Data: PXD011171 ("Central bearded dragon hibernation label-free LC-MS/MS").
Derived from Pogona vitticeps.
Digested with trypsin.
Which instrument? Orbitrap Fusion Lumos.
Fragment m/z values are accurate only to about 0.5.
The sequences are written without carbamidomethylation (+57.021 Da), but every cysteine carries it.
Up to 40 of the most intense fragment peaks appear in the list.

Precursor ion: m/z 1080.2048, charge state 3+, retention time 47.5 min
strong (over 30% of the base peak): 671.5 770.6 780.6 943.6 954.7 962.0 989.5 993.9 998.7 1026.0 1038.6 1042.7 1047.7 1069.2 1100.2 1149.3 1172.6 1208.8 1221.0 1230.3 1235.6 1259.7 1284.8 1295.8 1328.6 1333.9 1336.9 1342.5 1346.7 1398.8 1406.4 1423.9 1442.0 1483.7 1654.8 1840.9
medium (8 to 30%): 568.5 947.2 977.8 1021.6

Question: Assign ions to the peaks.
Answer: 1230.3 -> b22++, 780.6 -> y7, 1346.7 -> y12, 1342.5 -> y23++, 1259.7 -> y11, 1442.0 -> y25++, 1284.8 -> y22++, 1398.8 -> b13, 1172.6 -> y10 or b11, 1406.4 -> y24++, 943.6 -> y8, 1654.8 -> y15, 1483.7 -> y13, 770.6 -> b8, 1840.9 -> y16, 671.5 -> b7, 568.5 -> y5, 947.2 -> b17++, 977.8 -> y17++

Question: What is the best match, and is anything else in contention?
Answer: VGVTAKDVKNCIIWGNHSSTQYPDVNHAK
Estimated probability: 99%

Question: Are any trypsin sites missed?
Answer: Missed cleavage count: 2; located after K6 and K9.

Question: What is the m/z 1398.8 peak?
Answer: The identity of the m/z 1398.8 peak is b13: the first 13 residues (VGVTAKDVKNCII), charge 1+.

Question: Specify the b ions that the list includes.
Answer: b7, b8, b13, b17 and b22.